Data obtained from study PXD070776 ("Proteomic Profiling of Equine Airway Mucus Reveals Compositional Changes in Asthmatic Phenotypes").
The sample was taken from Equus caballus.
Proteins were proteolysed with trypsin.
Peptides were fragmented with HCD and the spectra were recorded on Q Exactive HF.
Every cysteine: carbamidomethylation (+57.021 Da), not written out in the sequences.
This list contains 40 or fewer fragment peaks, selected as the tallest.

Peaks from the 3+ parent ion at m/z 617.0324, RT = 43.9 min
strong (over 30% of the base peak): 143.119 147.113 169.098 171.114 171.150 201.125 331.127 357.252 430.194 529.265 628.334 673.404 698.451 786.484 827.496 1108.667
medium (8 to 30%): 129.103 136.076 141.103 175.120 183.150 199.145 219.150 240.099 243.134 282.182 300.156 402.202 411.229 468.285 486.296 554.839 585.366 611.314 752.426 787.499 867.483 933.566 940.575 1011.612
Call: VVSENVIPALELVEPIK
Certainty: near certain, 99%
Mass error: +7.9 ppm
Share of listed intensity explained: 65%
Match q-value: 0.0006
Protein match: Prosaposin (PSAP, F6YQM5)
Position in protein: 287-303
Species: Equus caballus
Neutral mass: 1848.075 Da
Order not fixed by the main ion series: S3-N5, P15-I16
Matched peaks:
mz,ion
129.10,y_1-H2O+
141.10,internal-PA-CO
147.11,y_1+
169.10,internal-PA
171.15,a_2+
199.15,b_2+
243.13,internal-LE
282.18,internal-IPA
331.13,internal-SEN
357.25,y_3+
411.23,internal-PALE
430.19,internal-VSEN
468.29,y_4-H2O+
486.30,y_4+
529.27,b_5+
554.84,y_10++
585.37,y_5+
611.31,b_6-NH3+
628.33,b_6+
698.45,y_6+
827.50,y_7+
940.58,y_8+
1011.61,y_9+
1108.67,y_10+